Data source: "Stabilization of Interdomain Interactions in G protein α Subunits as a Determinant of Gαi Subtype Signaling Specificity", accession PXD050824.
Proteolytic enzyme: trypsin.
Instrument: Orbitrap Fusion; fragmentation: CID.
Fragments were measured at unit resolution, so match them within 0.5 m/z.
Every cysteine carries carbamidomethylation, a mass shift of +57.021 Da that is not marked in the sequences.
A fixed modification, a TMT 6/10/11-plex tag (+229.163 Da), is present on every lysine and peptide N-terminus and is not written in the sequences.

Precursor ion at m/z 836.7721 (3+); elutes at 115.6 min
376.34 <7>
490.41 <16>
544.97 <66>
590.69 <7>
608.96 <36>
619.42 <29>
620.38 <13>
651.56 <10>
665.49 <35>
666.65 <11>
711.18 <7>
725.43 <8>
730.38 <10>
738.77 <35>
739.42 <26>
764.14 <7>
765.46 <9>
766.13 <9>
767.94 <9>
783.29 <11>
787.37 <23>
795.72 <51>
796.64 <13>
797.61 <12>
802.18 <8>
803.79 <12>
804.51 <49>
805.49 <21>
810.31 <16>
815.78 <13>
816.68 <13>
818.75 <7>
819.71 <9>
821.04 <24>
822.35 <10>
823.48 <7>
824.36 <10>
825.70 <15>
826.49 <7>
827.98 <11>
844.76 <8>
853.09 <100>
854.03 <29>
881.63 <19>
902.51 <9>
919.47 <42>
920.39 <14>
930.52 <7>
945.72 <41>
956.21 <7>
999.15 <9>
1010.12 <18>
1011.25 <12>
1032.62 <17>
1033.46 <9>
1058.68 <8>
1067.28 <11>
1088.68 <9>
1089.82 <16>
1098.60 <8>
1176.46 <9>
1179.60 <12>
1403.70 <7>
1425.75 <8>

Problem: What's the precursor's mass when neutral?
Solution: 2507.294 Da, from (m/z − 1.00728) × 3.

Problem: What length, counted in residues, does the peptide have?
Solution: 17 residues long.

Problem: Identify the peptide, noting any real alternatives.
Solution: RTVEEEDQIFLDGQENK - very strong, 99%

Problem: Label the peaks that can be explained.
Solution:
y(1): 376.34
y(2): 490.41
b(7) 2+: 544.97
y(8) 2+: 590.69
b(8) 2+: 608.96
y(3): 619.42
y(3) isotope: 620.38
b(9) 2+: 665.49
y(10) 2+: 711.18
b(10) 2+: 738.77
b(11) 2+: 795.72
y(5): 804.51
y(5) isotope: 805.49
b(12) 2+: 853.09
b(13) 2+: 881.63
y(6)-NH3: 902.51
y(6): 919.47
y(6) isotope: 920.39
b(14) 2+: 945.72
b(15) 2+: 1010.12
y(7): 1032.62
y(7) isotope: 1033.46
b(16) 2+: 1067.28
b(7): 1088.68
y(8): 1179.60
y(10)-NH3: 1403.70

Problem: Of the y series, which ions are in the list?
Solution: y1, y2, y3, y5, y6, y7, y8 and y10.

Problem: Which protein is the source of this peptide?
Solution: Nuclear envelope pore membrane protein POM 121 (POM121, Q96HA1), residues 323 to 339; it is shared, with other genes numbering 2.

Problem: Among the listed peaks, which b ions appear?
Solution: b7, b8, b9, b10, b11, b12, b13, b14, b15 and b16.